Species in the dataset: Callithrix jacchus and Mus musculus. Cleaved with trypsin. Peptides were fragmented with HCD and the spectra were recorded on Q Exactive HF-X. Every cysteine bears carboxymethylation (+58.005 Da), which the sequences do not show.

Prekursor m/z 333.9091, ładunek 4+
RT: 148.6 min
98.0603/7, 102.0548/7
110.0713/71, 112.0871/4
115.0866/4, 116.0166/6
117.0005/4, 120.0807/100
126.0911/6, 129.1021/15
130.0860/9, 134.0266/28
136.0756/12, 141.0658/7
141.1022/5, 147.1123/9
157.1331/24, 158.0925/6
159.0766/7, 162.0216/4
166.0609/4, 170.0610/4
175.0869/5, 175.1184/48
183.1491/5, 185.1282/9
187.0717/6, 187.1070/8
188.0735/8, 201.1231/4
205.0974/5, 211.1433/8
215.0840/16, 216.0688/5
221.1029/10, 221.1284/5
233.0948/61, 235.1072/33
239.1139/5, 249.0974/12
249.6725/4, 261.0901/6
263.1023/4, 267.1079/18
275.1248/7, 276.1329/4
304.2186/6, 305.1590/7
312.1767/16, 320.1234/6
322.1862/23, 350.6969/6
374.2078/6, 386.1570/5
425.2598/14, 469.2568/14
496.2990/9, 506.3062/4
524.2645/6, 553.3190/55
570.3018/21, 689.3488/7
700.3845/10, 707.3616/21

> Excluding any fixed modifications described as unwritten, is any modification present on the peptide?
Nope.

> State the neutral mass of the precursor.
Multiplying (m/z − 1.00728) by 4 gives a neutral mass of 1331.607 Da.

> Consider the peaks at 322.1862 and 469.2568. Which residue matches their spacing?
The separation is 147.0706, consistent with phenylalanine (F) at residue mass 147.0684.

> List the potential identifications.
VCVEHHTFFR - almost certain, 99%

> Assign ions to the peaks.
175.1184 [y(1)], 322.1862 [y(2)], 469.2568 [y(3)], 570.3018 [y(4)], 707.3616 [y(5)], 261.0901 [b(2)], 158.0925 [y(1)-NH3], 305.1590 [y(2)-NH3], 689.3488 [y(5)-H2O], 233.0948 [a(2)], 221.1029 [int(HT-H2O)], 239.1139 [int(HT)], 249.0974 [int(EH-H2O)], 267.1079 [int(EH)], 275.1248 [int(HH)], 102.0548 [Imm-E], 110.0713 [Imm-H], 112.0871 [Imm-R-NH3], 120.0807 [Imm-F]
Likely co-fragmented peptide: LADFGALHR [z=3] - 185.1282 [b(2)], 312.1767 [y(2)], 425.2598 [y(3)], 496.2990 [y(4)], 553.3190 [y(5)], 700.3845 [y(6)]